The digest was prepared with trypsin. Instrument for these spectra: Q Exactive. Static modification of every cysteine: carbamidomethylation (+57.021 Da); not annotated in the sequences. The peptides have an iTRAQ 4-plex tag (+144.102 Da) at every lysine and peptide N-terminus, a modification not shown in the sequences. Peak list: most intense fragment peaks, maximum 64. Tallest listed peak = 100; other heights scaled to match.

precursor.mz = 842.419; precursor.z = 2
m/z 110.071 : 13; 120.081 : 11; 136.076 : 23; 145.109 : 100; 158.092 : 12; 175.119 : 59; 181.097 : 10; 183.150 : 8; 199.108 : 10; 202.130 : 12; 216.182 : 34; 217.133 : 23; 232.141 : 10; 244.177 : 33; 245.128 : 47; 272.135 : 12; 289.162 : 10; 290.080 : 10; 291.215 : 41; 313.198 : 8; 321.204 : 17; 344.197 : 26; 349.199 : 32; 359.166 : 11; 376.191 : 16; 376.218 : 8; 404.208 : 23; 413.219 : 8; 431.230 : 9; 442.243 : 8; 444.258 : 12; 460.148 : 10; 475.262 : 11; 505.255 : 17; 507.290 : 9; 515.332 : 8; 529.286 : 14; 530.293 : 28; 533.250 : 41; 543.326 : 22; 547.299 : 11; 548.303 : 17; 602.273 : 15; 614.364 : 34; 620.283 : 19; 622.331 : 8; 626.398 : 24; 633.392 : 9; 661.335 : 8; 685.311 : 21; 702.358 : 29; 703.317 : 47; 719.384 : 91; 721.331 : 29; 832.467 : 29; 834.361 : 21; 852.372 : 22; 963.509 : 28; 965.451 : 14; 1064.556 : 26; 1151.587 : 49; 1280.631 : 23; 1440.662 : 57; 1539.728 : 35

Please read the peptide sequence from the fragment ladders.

The precursor at m/z 842.419, charge 2+, has a neutral mass of 1682.823 Da.

In the y series, reading runs from the C-terminus and begins at water plus a proton (19.018):
y1 175.119: +156.101 = R
y2 289.162: +114.043 = N
y3 376.191: +87.029 = S
y4 475.262: +99.071 = V
y5 622.331: +147.069 = F
y6 719.384: +97.053 = P
y7 832.467: +113.083 = L/I
y8 963.509: +131.042 = M
y9 1064.556: +101.047 = T
y10 1151.587: +87.031 = S
y11 1280.631: +129.044 = E
y12 1440.662: +160.031 = C(+57.02)
Step from the final y ion to the whole peptide (MH+): 243.17 = V with the terminal +144.10

b ladder (N-terminus first), start = proton (1.007):
b1 244.177: +243.170 = V with the terminal +144.10
b2 404.208: +160.031 = C(+57.02)
b3 533.250: +129.042 = E
b4 620.283: +87.033 = S
b5 721.331: +101.048 = T
b6 852.372: +131.041 = M
b7 965.451: +113.079 = L/I

Matched to VCESTMLPFVSNR, 1682.824 Da calc. The mass differences alone cannot distinguish L from I.

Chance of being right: 0.99
Assigned peaks: imm. F at 120.081, tag ion at 145.109, y1-NH3 at 158.092, y1 at 175.119, a1 at 216.182, internal PF-CO at 217.133, b1 at 244.177, internal PF at 245.128, y2-NH3 at 272.135, y2 at 289.162, internal CE at 290.080, internal PFV at 344.197, y3-NH3 at 359.166, y3 at 376.191, a2 at 376.218, b2 at 404.208, internal PFVS at 431.230, y4 at 475.262, a3 at 505.255, b3 at 533.250, b4-H2O at 602.273, b4 at 620.283, y5 at 622.331, y6-NH3 at 702.358, b5-H2O at 703.317, y6 at 719.384, b5 at 721.331, y7 at 832.467, b6-H2O at 834.361, b6 at 852.372, y8 at 963.509, b7 at 965.451, y9 at 1064.556, y10 at 1151.587, y11 at 1280.631, y12 at 1440.662